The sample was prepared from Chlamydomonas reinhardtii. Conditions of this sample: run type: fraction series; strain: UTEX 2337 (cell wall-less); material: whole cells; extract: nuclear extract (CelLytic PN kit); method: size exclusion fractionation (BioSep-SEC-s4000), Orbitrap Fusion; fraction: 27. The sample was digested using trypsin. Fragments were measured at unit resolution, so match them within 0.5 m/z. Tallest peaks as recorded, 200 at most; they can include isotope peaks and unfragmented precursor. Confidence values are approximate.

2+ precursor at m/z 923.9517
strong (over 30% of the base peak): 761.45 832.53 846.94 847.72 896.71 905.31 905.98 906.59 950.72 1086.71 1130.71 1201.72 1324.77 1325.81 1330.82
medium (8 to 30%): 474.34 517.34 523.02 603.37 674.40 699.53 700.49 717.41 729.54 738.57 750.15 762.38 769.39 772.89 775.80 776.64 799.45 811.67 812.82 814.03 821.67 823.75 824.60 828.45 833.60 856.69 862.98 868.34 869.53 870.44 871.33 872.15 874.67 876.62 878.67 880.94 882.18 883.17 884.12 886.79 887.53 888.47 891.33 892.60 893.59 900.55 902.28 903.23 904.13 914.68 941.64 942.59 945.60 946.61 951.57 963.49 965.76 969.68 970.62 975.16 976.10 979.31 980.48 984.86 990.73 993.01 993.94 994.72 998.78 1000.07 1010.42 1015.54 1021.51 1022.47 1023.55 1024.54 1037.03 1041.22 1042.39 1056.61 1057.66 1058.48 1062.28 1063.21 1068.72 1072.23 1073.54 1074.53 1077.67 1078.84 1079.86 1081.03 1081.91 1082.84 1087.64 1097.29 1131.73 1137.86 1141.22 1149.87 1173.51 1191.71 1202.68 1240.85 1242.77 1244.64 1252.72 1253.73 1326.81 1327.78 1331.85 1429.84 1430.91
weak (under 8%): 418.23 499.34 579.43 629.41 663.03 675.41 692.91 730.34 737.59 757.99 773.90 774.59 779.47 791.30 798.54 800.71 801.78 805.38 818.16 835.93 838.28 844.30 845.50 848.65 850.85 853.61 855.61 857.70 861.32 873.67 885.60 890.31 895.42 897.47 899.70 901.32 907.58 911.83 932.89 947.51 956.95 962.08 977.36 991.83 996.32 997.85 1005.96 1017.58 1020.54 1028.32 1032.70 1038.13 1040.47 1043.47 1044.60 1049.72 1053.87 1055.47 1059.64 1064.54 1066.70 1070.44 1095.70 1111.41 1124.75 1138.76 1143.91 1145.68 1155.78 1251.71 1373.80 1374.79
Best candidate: SC[Carbamidomethyl]GLVEAGQLASAEGELR
Reliability: 0.99
Next best: nothing close
Mass error: -0.1 ppm | Intensity explained: 21% | Protein's organism: Chlamydomonas reinhardtii | Neutral mass: 1845.889 Da
Identified fragments:
* 1130.71 = y11
* 761.45 = y7
* 1330.82 = y13
* 832.53 = y8
* 1201.72 = y12
* 1086.71 = b11
* 945.60 = y9
* 1015.54 = b10
* 674.40 = y6
* 1429.84 = y14
* 1331.85 = y13 13C
* 1202.68 = y12 13C
* 603.37 = y5
* 1131.73 = y11 13C
* 1087.64 = b11 13C
* 762.38 = y7 13C
* 474.34 = y4
* 1056.61 = y10-NH3
* 946.61 = y9 13C
* 717.41 = b7
* 1430.91 = y14 13C
* 1244.64 = b13
* 517.34 = b5
* 833.60 = y8 13C
* 499.34 = b5-H2O
* 418.23 = b4
* 774.59 = b8
* 675.41 = y6 13C
* 1373.80 = b14
* 1145.68 = a12